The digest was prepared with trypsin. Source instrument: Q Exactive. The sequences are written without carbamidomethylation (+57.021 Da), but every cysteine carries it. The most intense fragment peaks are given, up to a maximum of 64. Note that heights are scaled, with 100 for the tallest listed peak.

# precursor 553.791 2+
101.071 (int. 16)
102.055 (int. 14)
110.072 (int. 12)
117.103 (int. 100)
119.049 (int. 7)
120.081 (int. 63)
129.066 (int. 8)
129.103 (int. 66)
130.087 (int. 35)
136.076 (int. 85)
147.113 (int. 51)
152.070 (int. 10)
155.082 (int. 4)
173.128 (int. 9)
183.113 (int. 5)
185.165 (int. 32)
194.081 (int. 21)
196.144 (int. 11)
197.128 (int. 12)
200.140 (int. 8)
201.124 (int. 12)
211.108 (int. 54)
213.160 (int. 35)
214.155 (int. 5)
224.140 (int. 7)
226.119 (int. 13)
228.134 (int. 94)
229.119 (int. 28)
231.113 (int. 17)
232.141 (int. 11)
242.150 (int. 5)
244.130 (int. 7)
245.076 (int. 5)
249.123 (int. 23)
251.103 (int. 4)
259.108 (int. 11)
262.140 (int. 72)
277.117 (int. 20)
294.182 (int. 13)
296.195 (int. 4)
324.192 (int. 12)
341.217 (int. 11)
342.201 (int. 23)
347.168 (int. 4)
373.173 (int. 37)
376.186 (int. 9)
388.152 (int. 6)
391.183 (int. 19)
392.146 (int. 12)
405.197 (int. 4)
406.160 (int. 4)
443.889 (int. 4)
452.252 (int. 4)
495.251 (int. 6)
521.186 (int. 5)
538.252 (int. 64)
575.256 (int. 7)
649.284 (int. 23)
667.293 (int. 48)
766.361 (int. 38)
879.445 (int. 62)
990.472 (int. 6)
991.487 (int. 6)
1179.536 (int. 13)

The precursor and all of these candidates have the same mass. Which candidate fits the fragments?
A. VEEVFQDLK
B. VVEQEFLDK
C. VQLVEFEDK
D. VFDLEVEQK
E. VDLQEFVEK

C, sequence VQLVEFEDK. Per candidate, the matched b and y ions number 2 for A, 2 for B, 9 for C, 1 for D and 1 for E.

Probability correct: 0.99
Identified fragments:
  147.113 y1
  262.140 y2
  391.183 y3
  538.252 y4
  667.293 y5
  766.361 y6
  879.445 y7
  228.134 b2
  341.217 b3
  129.103 y1-H2O
  130.087 y1-NH3
  244.130 y2-H2O
  373.173 y3-H2O
  649.284 y5-H2O
  990.472 y8-NH3
  495.251 y8-H2O²⁺
  211.108 b2-NH3
  324.192 b3-NH3
  200.140 a2
  185.165 internal LV-CO
  201.124 internal VE-CO
  213.160 internal LV
  214.155 internal QL-CO
  229.119 internal VE
  242.150 internal QL
  245.076 internal ED
  249.123 internal EF-CO
  259.108 internal EF-H2O
  277.117 internal EF
  342.201 internal LVE
  376.186 internal VEF
  388.152 internal EFE-H2O
  392.146 internal FED
  406.160 internal EFE
  521.186 internal EFED
  101.071 imm(Q)
  102.055 imm(E)
  120.081 imm(F)